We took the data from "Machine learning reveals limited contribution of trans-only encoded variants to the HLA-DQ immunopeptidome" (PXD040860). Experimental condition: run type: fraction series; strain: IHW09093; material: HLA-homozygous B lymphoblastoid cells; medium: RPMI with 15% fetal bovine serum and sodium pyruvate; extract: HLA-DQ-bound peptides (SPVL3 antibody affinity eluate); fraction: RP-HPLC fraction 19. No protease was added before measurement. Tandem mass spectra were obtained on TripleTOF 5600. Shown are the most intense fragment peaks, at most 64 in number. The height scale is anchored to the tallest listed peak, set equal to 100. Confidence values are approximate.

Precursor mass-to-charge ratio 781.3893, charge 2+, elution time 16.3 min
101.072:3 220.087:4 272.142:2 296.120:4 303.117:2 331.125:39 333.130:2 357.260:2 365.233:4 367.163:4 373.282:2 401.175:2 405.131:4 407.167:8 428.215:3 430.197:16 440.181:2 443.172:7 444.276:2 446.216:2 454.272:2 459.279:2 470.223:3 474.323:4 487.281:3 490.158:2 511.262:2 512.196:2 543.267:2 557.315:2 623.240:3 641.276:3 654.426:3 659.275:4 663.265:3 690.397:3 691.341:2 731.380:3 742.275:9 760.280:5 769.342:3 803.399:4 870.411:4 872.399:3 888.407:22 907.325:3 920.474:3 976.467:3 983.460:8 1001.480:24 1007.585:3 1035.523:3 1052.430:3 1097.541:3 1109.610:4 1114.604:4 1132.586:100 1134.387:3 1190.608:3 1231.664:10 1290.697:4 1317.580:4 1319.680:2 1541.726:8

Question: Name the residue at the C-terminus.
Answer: The residue is leucine or isoleucine (L/I).

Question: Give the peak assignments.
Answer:
| m/z | ion |
|---|---|
| 373.282 | y3 |
| 474.323 | y4 |
| 690.397 | y6 |
| 920.474 | y8 |
| 1035.523 | y9 |
| 1132.586 | y10 |
| 1231.664 | y11 |
| 331.125 | b3 |
| 430.197 | b4 |
| 1317.580 | b12 |
| 659.275 | b12++ |
| 1114.604 | y10-H2O |
| 443.172 | int. PDTE |
| 101.072 | Imm-Q |

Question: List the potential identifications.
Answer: SDQVPDTESETKIL [0.99]

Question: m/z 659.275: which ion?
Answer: The peak at m/z 659.275 is b12++: the first 12 residues (SDQVPDTESETK), charge 2+.